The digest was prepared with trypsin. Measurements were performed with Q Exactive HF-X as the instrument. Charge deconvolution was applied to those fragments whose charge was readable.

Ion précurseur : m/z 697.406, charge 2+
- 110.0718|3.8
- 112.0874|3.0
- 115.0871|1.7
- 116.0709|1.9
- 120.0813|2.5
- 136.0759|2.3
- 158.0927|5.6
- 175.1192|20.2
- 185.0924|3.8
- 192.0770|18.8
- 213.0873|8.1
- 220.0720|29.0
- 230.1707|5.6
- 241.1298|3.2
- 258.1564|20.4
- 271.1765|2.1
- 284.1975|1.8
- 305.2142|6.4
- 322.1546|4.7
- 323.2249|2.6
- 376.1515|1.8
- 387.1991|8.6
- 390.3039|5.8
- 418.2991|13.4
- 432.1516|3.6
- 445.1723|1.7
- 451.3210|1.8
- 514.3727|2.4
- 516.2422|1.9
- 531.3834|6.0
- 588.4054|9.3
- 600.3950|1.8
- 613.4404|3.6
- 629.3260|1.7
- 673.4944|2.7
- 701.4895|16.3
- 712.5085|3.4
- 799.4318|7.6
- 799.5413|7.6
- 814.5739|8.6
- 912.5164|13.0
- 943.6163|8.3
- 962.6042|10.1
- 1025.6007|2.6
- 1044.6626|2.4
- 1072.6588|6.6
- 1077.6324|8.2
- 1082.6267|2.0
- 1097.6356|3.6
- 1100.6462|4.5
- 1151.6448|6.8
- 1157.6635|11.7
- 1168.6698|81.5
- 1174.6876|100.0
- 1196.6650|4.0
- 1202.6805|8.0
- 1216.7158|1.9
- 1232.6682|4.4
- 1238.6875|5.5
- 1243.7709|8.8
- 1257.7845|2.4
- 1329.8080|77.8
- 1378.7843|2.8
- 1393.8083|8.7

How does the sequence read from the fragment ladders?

The precursor has m/z 697.406 and charge 2+, which gives a neutral mass of 1392.797 Da.

b ions read from the N-terminal end; the starting point is a proton (1.007):
b1 418.2991: +417.2918 = L/I with the terminal +304.21
b2 531.3834: +113.0843 = L/I
b3 588.4054: +57.0220 = G
b4 701.4895: +113.0841 = L/I
b5 814.5739: +113.0844 = L/I
b6 943.6163: +129.0424 = E
b7 1072.6588: +129.0425 = E
MH+ minus water minus the last b ion: 303.14 = perhaps M(+15.99) + R (order unknown)

Putting the steps together: [TMTpro]-LLGLLEE[gap 303.14]. This is not a full sequence. Leu and Ile weigh the same, so both are written L.

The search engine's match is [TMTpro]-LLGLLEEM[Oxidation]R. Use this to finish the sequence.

303.14: M[Oxidation]R, 303.137 by calculation
Peptide mass: 1392.797 Da (calculated).

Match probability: 99%
Peak annotations:
immonium R-NH3 112.0874
y1-NH3 158.0927
y1 175.1192
y2-CH4SO 258.1564
whole tag 305.2142
y2 322.1546
y3-CH4SO 387.1991
a1 390.3039
b1 418.2991
y4-CH4SO 516.2422
b2 531.3834
b3 588.4054
y5-CH4SO 629.3260
a4 673.4944
b4 701.4895
y7-CH4SO 799.4318
b5 814.5739
y8-CH4SO 912.5164
b6 943.6163
a7 1044.6626
b7 1072.6588
precursor 1393.8083